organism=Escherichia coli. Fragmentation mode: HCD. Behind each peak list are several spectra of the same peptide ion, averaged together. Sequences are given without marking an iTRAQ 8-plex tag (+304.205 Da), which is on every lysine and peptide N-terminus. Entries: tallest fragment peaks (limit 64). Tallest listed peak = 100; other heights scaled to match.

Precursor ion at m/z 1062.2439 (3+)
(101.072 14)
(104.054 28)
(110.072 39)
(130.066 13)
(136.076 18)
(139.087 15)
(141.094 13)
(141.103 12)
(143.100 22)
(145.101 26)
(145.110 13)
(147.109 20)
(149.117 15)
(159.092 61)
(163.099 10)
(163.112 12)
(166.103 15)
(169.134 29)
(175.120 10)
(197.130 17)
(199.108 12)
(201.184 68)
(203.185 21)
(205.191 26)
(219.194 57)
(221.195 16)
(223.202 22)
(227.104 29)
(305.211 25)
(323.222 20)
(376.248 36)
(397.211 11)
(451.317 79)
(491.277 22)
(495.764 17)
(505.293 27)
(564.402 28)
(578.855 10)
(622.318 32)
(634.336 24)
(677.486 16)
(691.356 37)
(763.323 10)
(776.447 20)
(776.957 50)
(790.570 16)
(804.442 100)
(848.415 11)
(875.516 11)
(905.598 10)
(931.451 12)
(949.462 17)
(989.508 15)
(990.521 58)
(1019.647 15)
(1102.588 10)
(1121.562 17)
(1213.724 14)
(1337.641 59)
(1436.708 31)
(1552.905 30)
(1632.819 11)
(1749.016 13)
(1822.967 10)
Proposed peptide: AEEGIWMTDVPVPELGHNDLLIK [99%]
Modified residues: only the fixed ones | Calculated mass: 3183.7099 Da | Bond coverage: 18 of 22 | Protein: L-threonine 3-dehydrogenase (tdh, P07913) | Residues: 9-31 | Species: Escherichia coli
Ions assigned:
(101.072 14) (unassigned)
(104.054 28) (imm M)
(110.072 39) (imm H)
(130.066 13) (unassigned)
(136.076 18) (unassigned)
(139.087 15) (unassigned)
(141.094 13) (unassigned)
(141.103 12) (unassigned)
(143.100 22) (unassigned)
(145.101 26) (unassigned)
(145.110 13) (unassigned)
(147.109 20) (unassigned)
(149.117 15) (unassigned)
(159.092 61) (imm W)
(163.099 10) (unassigned)
(163.112 12) (unassigned)
(166.103 15) (unassigned)
(169.134 29) (VP-CO internal)
(175.120 10) (unassigned)
(197.130 17) (VP internal)
(199.108 12) (PE-CO internal)
(201.184 68) (unassigned)
(203.185 21) (unassigned)
(205.191 26) (unassigned)
(219.194 57) (unassigned)
(221.195 16) (unassigned)
(223.202 22) (unassigned)
(227.104 29) (PE internal)
(305.211 25) (intact tag)
(323.222 20) (unassigned)
(376.248 36) (b1)
(397.211 11) (PELG internal)
(451.317 79) (y1)
(491.277 22) (unassigned)
(495.764 17) (unassigned)
(505.293 27) (b2)
(564.402 28) (y2)
(578.855 10) (y7^2)
(622.318 32) (unassigned)
(634.336 24) (b3)
(677.486 16) (y3)
(691.356 37) (b4)
(763.323 10) (unassigned)
(776.447 20) (a5)
(776.957 50) (y11^2)
(790.570 16) (y4)
(804.442 100) (b5)
(848.415 11) (unassigned)
(875.516 11) (unassigned)
(905.598 10) (y5)
(931.451 12) (unassigned)
(949.462 17) (unassigned)
(989.508 15) (unassigned)
(990.521 58) (b6)
(1019.647 15) (y6)
(1102.588 10) (unassigned)
(1121.562 17) (b7)
(1213.724 14) (y8)
(1337.641 59) (b9)
(1436.708 31) (b10)
(1552.905 30) (y11)
(1632.819 11) (b12)
(1749.016 13) (y13)
(1822.967 10) (unassigned)